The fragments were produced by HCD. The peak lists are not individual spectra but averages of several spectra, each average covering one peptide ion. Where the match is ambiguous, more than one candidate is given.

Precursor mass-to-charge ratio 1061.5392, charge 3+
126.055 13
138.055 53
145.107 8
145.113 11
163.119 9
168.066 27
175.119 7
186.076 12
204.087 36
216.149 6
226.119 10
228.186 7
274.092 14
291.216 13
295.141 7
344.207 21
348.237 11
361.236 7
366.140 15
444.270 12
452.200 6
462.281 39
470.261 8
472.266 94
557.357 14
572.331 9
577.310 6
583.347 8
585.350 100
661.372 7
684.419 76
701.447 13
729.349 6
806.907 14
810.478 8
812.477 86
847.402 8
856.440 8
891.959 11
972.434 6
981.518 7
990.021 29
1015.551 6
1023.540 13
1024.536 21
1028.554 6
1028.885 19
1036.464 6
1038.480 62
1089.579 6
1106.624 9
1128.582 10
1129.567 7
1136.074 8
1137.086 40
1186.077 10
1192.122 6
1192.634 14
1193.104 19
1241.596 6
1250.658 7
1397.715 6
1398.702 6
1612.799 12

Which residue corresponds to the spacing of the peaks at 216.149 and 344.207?
The gap amounts to 128.058; the matching residue is glutamine (Q) at residue mass 128.059.

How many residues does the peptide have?
25 amino acid residues.

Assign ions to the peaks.
291.216 y1 +K[+144.1021]
348.237 y2 +G
462.281 y3 +N
577.310 y4 +D
1038.480 y8
1397.715 y10 +SK[+144.1021]
1612.799 y12 +SQ
806.907 y12++
856.440 y13++ +V
891.959 y14++ +A
990.021 y16++ +PV
1186.077 y19++ +PQS[+79.9663]
216.149 b1 +[+144.1021]-A
344.207 b2 +Q
472.266 b3 +Q
585.350 b4 +I
684.419 b5 +V
812.477 b6 +Q
1024.536 y17-H3PO4++
1137.086 y19-H3PO4++
1241.596 y20-NH3++
1250.658 y21-H3PO4++
444.270 a3
557.357 a4
1028.885 prec-H3PO4+++
226.119 QP internal
145.107 cleaved tag
1398.702 y10 isotope

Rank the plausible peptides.
[+144.1021]-AQQIVQPQS[+79.9663]PVAVSQSK[+144.1021]PGC[+57.0215]FDNGK[+144.1021]
P(correct): 99%

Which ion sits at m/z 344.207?
The ion observed at m/z 344.207 is b2. It represents the first 2 residues (AQ), charge 1+.

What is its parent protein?
Fibronectin (Fn1, P11276), residues 34 to 58.